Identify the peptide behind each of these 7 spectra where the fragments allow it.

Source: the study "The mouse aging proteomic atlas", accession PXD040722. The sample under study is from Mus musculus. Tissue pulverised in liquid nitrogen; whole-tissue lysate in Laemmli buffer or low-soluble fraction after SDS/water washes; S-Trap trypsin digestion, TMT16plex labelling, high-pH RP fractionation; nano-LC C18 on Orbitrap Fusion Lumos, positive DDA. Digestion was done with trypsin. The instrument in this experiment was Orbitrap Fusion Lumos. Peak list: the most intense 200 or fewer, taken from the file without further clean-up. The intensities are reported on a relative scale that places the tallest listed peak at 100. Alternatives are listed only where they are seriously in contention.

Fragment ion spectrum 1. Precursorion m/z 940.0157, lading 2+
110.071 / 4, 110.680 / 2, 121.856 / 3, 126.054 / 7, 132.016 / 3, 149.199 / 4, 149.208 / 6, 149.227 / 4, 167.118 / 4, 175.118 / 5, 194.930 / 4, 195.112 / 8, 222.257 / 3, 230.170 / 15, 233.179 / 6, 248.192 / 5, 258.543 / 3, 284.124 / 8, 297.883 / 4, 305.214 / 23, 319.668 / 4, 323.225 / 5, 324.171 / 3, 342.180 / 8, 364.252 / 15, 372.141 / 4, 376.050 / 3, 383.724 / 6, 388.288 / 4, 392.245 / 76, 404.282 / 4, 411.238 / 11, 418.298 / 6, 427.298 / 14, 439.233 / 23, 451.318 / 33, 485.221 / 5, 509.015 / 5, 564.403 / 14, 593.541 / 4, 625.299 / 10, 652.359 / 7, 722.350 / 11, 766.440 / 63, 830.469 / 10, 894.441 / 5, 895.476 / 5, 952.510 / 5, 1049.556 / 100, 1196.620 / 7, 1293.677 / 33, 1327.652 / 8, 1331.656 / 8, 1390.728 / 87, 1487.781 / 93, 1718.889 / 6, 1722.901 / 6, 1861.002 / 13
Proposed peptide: [+304.2071]-SPPPFPGEPW[+31.9898]K[+304.2071] - good
Backbone bonds with an ion: 9 of 10
Taxon: Mus musculus
Residues the ladder does not order: P9-W10
Fragment annotation:
m/z 451.32: y1
m/z 766.44: y3
m/z 895.48: y4
m/z 952.51: y5
m/z 1049.56: y6
m/z 1196.62: y7
m/z 1293.68: y8
m/z 1390.73: y9
m/z 1487.78: y10
m/z 392.25: b1
m/z 830.47: b5
m/z 652.36: y2-NH3
m/z 364.25: a1
m/z 167.12: int PP-CO
m/z 195.11: int PP
m/z 284.12: int PGE
m/z 342.18: int PPF
m/z 439.23: int PPPF
m/z 625.30: int PPFPGE
m/z 305.21: tag ion

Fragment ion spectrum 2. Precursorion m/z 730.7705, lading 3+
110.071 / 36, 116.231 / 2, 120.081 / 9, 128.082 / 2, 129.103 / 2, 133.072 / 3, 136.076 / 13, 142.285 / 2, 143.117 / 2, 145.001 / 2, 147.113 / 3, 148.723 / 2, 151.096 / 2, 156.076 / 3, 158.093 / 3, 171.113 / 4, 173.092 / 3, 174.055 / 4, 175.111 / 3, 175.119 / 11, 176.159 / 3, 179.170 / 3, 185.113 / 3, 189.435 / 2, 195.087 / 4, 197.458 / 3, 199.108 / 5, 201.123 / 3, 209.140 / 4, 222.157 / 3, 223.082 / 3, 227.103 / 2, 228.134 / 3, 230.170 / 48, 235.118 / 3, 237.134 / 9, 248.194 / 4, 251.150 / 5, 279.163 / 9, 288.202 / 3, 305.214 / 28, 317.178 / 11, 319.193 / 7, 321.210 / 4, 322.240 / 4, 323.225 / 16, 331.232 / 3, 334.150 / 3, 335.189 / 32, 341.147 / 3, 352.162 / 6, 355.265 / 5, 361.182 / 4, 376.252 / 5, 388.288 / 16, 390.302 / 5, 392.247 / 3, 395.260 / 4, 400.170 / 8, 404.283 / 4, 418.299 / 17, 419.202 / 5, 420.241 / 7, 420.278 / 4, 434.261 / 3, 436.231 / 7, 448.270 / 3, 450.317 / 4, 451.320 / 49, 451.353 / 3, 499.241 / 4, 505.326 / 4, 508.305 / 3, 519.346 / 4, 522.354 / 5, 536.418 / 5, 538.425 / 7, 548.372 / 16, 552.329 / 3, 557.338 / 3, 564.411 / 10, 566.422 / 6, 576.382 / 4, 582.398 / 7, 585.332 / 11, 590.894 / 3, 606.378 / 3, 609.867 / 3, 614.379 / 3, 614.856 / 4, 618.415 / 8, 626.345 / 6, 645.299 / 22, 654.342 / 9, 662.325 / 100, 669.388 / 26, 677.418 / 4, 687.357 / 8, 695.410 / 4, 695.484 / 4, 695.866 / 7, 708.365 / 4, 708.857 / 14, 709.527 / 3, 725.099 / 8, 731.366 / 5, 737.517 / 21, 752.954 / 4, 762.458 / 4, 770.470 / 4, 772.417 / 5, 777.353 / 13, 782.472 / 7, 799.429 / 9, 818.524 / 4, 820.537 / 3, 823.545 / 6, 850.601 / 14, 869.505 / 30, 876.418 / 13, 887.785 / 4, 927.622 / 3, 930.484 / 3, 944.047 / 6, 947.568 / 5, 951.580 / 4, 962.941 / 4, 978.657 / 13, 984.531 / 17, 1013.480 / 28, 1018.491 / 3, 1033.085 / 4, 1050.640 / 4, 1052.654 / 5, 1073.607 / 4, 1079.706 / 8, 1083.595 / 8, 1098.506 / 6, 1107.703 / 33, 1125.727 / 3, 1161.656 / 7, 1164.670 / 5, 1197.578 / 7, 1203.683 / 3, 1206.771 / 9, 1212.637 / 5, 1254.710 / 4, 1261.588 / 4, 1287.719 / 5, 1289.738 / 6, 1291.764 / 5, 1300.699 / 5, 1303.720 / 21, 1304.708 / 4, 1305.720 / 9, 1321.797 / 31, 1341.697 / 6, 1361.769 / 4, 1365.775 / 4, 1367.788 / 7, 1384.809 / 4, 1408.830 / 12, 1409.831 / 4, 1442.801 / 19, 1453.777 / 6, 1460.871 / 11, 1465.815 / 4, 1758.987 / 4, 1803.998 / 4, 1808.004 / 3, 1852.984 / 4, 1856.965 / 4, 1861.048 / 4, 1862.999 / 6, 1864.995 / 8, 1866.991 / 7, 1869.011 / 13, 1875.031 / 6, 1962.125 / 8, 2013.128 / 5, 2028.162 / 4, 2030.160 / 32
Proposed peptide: [+304.2071]-K[+304.2071]LQEVDSLW[+31.9898]K[+304.2071] - good
Backbone bonds with an ion: 9 of 9
Taxon: Mus musculus
Residues the ladder does not order: none
Fragment annotation:
m/z 451.32: y1
m/z 669.39: y2
m/z 782.47: y3
m/z 869.51: y4
m/z 984.53: y5
m/z 1083.60: y6
m/z 1212.64: y7
m/z 1453.78: y9
m/z 737.52: b1
m/z 850.60: b2
m/z 978.66: b3
m/z 1107.70: b4
m/z 1206.77: b5
m/z 1321.80: b6
m/z 1408.83: b7
m/z 709.53: a1
m/z 1079.71: a4
m/z 725.10: parent-NH3 3+
m/z 305.21: tag ion
m/z 1409.83: b7 13C

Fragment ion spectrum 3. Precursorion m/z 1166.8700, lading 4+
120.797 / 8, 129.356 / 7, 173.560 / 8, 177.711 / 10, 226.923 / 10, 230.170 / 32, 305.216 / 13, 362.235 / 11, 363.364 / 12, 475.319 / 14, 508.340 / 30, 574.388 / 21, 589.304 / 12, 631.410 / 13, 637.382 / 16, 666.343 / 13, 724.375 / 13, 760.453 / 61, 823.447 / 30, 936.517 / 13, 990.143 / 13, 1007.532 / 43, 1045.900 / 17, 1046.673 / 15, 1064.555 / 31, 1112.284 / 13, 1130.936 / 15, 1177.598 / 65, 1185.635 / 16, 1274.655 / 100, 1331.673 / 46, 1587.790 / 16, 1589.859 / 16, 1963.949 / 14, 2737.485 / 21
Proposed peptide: [+304.2071]-GLVGEP[+15.9949]GPAGSK[+304.2071]GESGNK[+304.2071]GEPGSVGAQGPP[+15.9949]GPSGEEGK[+304.2071] - speculative; [+304.2071]-GLVGEPGPAGSK[+304.2071]GESGNK[+304.2071]GEP[+15.9949]GSVGAQGPP[+15.9949]GPSGEEGK[+304.2071] - speculative
Localization is not certain.
Fragment annotation for the leading candidate:
m/z 508.34: y2
m/z 637.38: y3
m/z 823.45: y5
m/z 1007.53: y7
m/z 1064.56: y8
m/z 1177.60: y9
m/z 589.30: y9 2+
m/z 1274.66: y10
m/z 1331.67: y11
m/z 666.34: y11 2+
m/z 1587.79: y14
m/z 362.24: b1
m/z 475.32: b2
m/z 574.39: b3
m/z 631.41: b4
m/z 760.45: b5
m/z 2737.49: b20
m/z 1130.94: b28 3+
m/z 305.22: tag ion

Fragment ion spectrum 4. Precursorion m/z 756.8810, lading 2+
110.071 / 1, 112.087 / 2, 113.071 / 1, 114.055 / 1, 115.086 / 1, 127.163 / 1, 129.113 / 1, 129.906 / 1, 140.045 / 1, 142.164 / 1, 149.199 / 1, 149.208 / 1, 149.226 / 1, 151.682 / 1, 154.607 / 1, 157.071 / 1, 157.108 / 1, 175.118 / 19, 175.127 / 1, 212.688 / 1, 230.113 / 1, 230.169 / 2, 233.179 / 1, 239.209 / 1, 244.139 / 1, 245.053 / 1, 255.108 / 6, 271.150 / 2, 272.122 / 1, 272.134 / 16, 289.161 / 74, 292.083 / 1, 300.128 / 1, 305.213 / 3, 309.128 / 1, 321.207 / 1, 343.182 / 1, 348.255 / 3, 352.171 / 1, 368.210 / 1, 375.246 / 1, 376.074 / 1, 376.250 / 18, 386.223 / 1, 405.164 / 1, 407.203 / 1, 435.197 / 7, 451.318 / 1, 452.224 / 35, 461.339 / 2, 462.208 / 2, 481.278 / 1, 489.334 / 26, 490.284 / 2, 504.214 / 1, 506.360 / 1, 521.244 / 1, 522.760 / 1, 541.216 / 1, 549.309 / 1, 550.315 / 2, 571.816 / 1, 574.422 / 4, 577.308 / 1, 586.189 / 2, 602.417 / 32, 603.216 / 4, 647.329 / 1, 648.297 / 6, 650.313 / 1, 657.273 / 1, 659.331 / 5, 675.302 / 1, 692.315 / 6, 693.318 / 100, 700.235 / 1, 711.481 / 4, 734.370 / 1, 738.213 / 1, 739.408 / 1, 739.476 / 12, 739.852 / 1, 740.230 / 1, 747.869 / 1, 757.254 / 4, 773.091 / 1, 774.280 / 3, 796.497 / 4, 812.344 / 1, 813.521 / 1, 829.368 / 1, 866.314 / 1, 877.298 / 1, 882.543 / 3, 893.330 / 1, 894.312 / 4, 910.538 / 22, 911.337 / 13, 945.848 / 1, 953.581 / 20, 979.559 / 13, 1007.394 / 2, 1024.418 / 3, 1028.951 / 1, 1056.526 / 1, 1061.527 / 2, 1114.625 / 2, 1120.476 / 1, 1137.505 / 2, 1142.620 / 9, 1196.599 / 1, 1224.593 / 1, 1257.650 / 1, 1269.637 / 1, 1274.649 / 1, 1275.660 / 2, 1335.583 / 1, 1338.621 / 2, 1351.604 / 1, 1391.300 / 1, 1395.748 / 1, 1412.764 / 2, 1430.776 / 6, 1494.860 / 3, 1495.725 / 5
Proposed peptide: [+304.2071]-ALLHGNC[+47.9847]YNR - tentative
Fragment annotation:
m/z 175.12: y1
m/z 289.16: y2
m/z 452.22: y3
m/z 603.22: y4
m/z 774.28: y6
m/z 911.34: y7
m/z 1024.42: y8
m/z 1137.51: y9
m/z 376.25: b1
m/z 489.33: b2
m/z 602.42: b3
m/z 739.48: b4
m/z 796.50: b5
m/z 910.54: b6
m/z 1061.53: b7
m/z 1224.59: b8
m/z 157.11: y1-H2O
m/z 271.15: y2-H2O
m/z 272.13: y2-NH3
m/z 435.20: y3-NH3
m/z 586.19: y4-NH3
m/z 700.24: y5-NH3
m/z 894.31: y7-NH3
m/z 1007.39: y8-NH3
m/z 1120.48: y9-NH3
m/z 522.76: b7-NH3 2+
m/z 348.26: a1
m/z 461.34: a2
m/z 574.42: a3
m/z 711.48: a4
m/z 882.54: a6
m/z 1196.60: a8
m/z 747.87: parent-H2O 2+
m/z 309.13: int HGN
m/z 110.07: immonium H
m/z 112.09: immonium R-NH3
m/z 129.11: immonium R
m/z 305.21: tag ion

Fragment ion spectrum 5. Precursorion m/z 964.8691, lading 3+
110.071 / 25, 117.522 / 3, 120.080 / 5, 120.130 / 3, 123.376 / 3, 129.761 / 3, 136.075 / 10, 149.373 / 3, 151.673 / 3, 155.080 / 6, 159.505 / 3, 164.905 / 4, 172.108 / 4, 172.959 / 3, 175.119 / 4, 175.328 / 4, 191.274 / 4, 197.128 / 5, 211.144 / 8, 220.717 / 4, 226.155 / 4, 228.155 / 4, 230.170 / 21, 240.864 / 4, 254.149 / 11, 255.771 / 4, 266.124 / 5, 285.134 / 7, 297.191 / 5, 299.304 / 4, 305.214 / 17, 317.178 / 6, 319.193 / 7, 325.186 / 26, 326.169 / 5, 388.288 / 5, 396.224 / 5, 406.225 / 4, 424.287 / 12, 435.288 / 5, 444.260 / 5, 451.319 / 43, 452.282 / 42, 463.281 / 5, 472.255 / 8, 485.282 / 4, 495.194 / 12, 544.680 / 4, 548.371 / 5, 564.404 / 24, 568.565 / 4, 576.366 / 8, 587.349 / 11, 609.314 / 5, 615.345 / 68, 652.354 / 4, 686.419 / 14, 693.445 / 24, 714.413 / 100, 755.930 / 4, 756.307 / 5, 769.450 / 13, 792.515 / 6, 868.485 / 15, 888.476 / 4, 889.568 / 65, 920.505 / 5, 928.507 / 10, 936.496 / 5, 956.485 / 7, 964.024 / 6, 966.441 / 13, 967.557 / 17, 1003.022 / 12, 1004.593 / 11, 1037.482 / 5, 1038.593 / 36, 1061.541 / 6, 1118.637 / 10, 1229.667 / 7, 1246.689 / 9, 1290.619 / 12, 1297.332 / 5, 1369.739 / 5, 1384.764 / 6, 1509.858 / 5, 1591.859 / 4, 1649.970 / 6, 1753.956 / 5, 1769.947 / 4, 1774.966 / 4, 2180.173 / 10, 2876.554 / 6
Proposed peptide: [+304.2071]-FYVPGVAPINFHQNDPVEIK[+304.2071] - firm
Backbone bonds with an ion: 14 of 19
Taxon: Mus musculus
Residues the ladder does not order: P4-G5, P8-H12
Fragment annotation:
m/z 451.32: y1
m/z 564.40: y2
m/z 693.45: y3
m/z 792.52: y4
m/z 889.57: y5
m/z 1004.59: y6
m/z 1118.64: y7
m/z 1246.69: y8
m/z 452.28: b1
m/z 615.35: b2
m/z 714.41: b3
m/z 868.49: b5
m/z 967.56: b6
m/z 1038.59: b7
m/z 1774.97: b13
m/z 1229.67: y8-NH3
m/z 936.50: b14-NH3 2+
m/z 424.29: a1
m/z 587.35: a2
m/z 686.42: a3
m/z 155.08: int PG
m/z 197.13: int VP
m/z 211.14: int PI
m/z 254.15: int VPG
m/z 266.12: int HQ
m/z 285.13: int FH
m/z 325.19: int PIN
m/z 326.17: int PVE
m/z 396.22: int APIN
m/z 472.26: int PINF
m/z 495.19: int HQND
m/z 609.31: int PINFH
m/z 110.07: immonium H
m/z 120.08: immonium F
m/z 136.08: immonium Y
m/z 305.21: tag ion

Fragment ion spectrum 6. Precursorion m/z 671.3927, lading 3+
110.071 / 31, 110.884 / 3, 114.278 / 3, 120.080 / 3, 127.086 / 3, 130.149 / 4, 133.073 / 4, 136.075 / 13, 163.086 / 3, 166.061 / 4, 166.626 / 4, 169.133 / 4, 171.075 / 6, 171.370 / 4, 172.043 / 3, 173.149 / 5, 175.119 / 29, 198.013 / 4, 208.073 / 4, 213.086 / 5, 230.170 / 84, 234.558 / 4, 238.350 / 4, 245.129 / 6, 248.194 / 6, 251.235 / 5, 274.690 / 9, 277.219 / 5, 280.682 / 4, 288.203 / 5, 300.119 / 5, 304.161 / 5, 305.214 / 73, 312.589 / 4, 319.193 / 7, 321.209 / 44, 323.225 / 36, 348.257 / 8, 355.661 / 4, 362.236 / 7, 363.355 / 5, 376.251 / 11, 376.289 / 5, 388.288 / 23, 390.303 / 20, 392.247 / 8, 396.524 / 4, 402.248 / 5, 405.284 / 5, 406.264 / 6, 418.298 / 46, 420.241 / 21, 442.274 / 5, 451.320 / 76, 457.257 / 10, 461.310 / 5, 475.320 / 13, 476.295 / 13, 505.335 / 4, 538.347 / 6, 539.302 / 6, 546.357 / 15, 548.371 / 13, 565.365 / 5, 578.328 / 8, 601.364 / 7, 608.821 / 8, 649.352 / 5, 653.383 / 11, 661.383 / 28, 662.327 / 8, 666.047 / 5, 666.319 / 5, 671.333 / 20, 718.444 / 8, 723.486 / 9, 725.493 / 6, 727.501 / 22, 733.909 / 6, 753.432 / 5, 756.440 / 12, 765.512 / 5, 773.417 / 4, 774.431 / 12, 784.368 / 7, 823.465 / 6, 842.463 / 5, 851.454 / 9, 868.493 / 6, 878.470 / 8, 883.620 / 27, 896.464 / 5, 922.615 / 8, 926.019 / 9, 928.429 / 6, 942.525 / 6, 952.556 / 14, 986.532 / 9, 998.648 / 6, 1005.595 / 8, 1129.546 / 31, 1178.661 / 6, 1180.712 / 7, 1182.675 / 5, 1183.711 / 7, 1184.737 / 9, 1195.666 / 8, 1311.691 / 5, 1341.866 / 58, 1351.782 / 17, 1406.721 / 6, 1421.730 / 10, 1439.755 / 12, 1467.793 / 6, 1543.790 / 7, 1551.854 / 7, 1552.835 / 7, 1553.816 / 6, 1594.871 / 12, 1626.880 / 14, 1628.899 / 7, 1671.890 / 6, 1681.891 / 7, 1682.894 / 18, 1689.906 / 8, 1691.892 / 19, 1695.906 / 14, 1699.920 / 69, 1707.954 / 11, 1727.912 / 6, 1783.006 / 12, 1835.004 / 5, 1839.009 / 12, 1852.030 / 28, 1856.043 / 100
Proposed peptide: [+304.2071]-IQDW[+3.9949]YDK[+304.2071]K[+304.2071] - good
Backbone bonds with an ion: 7 of 7
Taxon: Homo sapiens
Residues the ladder does not order: none
Fragment annotation:
m/z 451.32: y1
m/z 883.62: y2
m/z 998.65: y3
m/z 1351.78: y5
m/z 733.91: y6 2+
m/z 1594.87: y7
m/z 418.30: b1
m/z 546.36: b2
m/z 661.38: b3
m/z 851.45: b4
m/z 1129.55: b6
m/z 390.30: a1
m/z 823.47: a4
m/z 136.08: immonium Y
m/z 305.21: tag ion

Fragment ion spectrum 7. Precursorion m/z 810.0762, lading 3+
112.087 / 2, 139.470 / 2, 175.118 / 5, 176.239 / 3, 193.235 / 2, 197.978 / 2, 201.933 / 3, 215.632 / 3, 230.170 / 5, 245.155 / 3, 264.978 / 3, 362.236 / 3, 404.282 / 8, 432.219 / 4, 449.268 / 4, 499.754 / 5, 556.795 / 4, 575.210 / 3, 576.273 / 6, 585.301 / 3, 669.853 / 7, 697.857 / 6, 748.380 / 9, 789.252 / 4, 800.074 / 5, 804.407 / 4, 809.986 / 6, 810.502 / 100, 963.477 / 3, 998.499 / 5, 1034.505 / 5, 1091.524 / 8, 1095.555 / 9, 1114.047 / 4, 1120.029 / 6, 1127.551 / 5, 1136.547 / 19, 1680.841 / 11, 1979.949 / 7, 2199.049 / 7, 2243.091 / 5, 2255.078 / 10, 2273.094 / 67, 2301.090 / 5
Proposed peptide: [+304.2071]-GSP[+15.9949]GEAGSAGPAGPP[+15.9949]GLRGSP[+15.9949]GSR - tentative
Fragment annotation:
m/z 175.12: y1
m/z 432.22: y4
m/z 576.27: y6
m/z 556.80: y11 2+
m/z 585.30: y12 2+
m/z 697.86: y15 2+
m/z 1680.84: y19
m/z 1979.95: y22
m/z 362.24: b1
m/z 449.27: b2
m/z 748.38: b5
m/z 963.48: b8
m/z 1034.51: b9
m/z 1091.52: b10
m/z 1127.55: b23 2+
m/z 998.50: y10-NH3
m/z 499.75: y10-NH3 2+
m/z 1095.56: y11-NH3
m/z 804.41: parent-NH3 3+
m/z 112.09: immonium R-NH3